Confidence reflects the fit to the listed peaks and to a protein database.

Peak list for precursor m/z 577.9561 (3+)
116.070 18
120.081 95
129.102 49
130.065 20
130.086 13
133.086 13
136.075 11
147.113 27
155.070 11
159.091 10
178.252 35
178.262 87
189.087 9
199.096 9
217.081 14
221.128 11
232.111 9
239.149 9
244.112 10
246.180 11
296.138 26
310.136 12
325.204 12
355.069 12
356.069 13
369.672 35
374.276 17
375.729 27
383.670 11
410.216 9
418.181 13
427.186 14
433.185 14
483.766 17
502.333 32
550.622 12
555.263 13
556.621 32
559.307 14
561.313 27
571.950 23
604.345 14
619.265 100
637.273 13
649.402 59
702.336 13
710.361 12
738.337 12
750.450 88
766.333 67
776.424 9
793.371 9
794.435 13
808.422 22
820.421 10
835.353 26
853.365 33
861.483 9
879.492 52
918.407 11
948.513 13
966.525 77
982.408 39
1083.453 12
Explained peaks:
  120.081 imm F
  129.102 y1-H2O
  130.086 y1-NH3
  147.113 y1
  159.091 imm W
  189.087 internal SE-CO
  217.081 internal SE
  246.180 y2
  310.136 b4^2
  325.204 y5^2
  374.276 y3
  375.729 y6^2
  383.670 b5^2
  418.181 b6-H2O^2
  427.186 b6^2
  433.185 b3
  483.766 y8^2
  502.333 y4
  555.263 b4-CH4SO
  556.621 precursor-CH4SO^3
  571.950 precursor-H2O^3
  619.265 b4
  649.402 y5
  702.336 b5-CH4SO
  738.337 a5
  750.450 y6
  766.333 b5
  793.371 b12^2
  835.353 b6-H2O
  853.365 b6
  861.483 y7-H2O
  879.492 y7
  918.407 b7-CH4SO
  948.513 y8-H2O
  966.525 y8
  982.408 b7
  1083.453 b8
Peptide matches: {"M(+15.99)REWFSETFQKVK": "99%"}
Chemical formula: C79H118N20O22S; Calculated mass: 1730.8450 Da; Bond coverage: 10 of 12; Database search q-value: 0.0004; Precursor neutral mass: 1730.846 Da; Residues the ladder does not order: M1-E3

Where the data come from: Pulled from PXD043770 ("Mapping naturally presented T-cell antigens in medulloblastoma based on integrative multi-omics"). The specimen is from Homo sapiens. The sample: material: brain tumor tissue; clinical group: medulloblastoma; extract: HLA class II immunoprecipitation (Tü39 and L243). The peptides went into the measurement without being digested by a protease. Fragmentation: HCD; instrument: Orbitrap Fusion Lumos.